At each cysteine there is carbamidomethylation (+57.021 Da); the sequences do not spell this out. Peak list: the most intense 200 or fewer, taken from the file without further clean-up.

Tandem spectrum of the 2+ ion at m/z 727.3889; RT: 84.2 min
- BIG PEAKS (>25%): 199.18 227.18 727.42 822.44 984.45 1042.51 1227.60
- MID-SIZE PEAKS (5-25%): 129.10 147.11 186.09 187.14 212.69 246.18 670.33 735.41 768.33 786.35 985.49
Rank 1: LLGQGYSFQDVVK - near certain
Mods: none
Monoisotopic mass: 1452.7613 Da
Share of listed intensity explained: 75%
Protein: Glycerol-3-phosphate dehydrogenase [NAD(P)+] (gpsA, A0AAJ5SL08)
Position in protein: 272-284
Residues the ladder does not order: G3-Q4, F8-V11
Assignments:
147.11  y1
246.18  y2
735.41  y6
822.44  y7
985.49  y8
1042.51  y9
1227.60  y11
227.18  b2
129.10  y1-H2O
199.18  a2
186.09  internal GQ

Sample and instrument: Sample from Microbacterium sp. Sample conditions: strain: Viu2A. Proteins were subjected to digestion with trypsin. Instrument = Q Exactive HF.